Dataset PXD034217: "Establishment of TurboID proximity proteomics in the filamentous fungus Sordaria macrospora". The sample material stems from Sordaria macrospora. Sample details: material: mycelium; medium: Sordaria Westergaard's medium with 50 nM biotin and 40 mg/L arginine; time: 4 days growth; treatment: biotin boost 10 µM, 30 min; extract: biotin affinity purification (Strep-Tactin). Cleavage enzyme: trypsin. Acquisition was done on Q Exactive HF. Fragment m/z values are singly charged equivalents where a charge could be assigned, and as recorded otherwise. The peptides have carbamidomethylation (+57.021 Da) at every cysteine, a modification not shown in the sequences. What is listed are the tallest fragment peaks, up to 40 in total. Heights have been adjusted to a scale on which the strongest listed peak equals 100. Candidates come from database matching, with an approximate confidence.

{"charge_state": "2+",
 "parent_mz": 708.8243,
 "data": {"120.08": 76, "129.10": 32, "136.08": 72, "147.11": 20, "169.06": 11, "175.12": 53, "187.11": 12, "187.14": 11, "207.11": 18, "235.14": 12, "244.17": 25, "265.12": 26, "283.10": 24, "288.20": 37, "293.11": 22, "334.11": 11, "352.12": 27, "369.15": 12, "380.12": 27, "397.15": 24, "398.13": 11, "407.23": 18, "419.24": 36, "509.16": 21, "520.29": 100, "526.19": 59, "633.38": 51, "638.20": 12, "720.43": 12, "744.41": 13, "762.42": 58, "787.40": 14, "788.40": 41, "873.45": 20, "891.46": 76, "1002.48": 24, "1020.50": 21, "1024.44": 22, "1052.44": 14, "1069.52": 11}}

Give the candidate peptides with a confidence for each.
[-17.0265]-QGNNEEEITMLR
ID confidence: high, 99%

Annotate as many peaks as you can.
y1 at 175.12; y2 at 288.20; y3 at 419.24; y4 at 520.29; y5 at 633.38; y6 at 762.42; y7 at 891.46; y8 at 1020.50; b2 at 169.06; b3 at 283.10; b4 at 397.15; b5 at 526.19; y6-H2O at 744.41; y7-H2O at 873.45; b4-NH3 at 380.12; b5-NH3 at 509.16; b6-NH3 at 638.20; a4 at 369.15

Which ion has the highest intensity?
At m/z 520.29 the ion is y4, which denotes the last 4 residues (TMLR), charge 1+.

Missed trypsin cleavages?
There are none.

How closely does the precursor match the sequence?
Calc. m/z 708.8248, error -0.7 ppm.